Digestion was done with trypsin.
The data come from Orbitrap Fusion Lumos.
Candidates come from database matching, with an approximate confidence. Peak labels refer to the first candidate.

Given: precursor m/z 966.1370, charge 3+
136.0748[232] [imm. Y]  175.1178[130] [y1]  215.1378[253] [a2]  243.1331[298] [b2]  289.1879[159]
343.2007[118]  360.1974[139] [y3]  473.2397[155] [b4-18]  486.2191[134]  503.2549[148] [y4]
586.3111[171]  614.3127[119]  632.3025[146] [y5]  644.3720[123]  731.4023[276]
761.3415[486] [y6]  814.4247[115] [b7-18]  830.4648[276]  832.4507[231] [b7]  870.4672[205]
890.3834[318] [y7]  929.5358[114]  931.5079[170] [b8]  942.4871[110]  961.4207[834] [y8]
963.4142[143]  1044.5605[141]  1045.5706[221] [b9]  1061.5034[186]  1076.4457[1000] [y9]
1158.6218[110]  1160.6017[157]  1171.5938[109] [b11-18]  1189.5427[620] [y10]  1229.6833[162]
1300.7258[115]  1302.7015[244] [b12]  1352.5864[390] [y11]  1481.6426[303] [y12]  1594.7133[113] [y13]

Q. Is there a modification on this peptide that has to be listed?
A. Yes, the following: methylation on E22.

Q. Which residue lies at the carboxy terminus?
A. Arginine, written R.

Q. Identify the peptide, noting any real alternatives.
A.
#1 ELTFLDLVNSGIIEYLDAEEEE(+14.02)NAR	fairly confident